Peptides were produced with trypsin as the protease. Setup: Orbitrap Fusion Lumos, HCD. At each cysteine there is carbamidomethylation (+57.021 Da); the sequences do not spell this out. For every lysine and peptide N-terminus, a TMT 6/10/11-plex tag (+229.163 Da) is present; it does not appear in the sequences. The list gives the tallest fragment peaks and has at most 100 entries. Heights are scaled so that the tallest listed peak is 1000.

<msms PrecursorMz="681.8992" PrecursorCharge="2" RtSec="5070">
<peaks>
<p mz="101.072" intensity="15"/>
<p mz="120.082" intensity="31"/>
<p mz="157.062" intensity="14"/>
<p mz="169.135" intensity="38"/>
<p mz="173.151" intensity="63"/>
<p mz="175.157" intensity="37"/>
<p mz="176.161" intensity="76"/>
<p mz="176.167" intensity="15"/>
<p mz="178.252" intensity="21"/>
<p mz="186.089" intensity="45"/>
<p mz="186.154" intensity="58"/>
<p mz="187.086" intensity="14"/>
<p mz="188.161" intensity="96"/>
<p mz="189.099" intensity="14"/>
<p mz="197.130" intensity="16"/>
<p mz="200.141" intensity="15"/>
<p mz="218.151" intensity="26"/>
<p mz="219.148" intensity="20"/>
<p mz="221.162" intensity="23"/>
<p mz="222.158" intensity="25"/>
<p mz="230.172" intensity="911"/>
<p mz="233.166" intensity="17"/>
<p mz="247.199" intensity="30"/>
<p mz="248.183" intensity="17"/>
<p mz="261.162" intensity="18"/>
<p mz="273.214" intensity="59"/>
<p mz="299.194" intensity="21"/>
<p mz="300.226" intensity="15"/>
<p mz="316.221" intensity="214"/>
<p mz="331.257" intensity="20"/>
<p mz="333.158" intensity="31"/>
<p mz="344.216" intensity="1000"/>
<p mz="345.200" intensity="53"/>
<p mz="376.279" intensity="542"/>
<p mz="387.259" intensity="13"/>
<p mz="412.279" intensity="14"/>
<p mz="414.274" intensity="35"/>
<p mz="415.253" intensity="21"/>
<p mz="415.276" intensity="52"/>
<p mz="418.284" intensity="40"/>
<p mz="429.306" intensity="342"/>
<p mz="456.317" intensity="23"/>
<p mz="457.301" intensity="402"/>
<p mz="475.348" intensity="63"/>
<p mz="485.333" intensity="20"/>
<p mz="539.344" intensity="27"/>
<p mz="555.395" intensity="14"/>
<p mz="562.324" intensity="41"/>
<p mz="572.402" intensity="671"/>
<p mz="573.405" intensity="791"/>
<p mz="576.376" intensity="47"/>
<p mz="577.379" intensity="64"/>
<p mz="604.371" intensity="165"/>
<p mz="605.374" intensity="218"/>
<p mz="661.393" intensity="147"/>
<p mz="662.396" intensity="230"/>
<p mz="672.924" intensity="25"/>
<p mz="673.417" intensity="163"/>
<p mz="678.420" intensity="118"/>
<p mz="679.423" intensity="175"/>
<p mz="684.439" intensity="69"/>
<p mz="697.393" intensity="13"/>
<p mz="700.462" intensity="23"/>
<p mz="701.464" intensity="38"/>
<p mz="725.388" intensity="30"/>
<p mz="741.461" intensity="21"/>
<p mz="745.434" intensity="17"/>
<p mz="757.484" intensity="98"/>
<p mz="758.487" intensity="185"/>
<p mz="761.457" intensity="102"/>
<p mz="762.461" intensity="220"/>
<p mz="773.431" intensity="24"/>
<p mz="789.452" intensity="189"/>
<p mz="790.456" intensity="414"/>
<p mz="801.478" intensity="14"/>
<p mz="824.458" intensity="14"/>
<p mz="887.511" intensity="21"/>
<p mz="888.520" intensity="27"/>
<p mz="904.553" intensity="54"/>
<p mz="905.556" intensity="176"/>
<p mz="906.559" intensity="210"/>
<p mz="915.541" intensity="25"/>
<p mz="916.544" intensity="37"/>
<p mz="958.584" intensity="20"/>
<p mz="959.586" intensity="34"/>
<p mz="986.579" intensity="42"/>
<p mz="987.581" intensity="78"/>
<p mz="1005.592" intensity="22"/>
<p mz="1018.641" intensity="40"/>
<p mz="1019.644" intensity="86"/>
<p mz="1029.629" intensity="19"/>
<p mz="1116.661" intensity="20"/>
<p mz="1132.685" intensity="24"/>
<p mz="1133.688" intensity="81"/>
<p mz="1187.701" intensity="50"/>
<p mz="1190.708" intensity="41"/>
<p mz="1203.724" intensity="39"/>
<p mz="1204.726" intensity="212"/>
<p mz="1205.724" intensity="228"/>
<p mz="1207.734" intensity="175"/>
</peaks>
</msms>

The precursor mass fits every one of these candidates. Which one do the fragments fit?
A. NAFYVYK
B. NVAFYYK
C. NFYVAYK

A: NAFYVYK.

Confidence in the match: 95%
Ions assigned: imm F at 120.082 | intact tag at 230.172 | a1+ at 316.221 | b1+ at 344.216 | y1+ at 376.279 | a2+ at 387.259 | b2+ at 415.253 | y2+ at 539.344 | b3+ at 562.324 | a4+ at 697.393 | b4+ at 725.388 | y4+ at 801.478 | b5+ at 824.458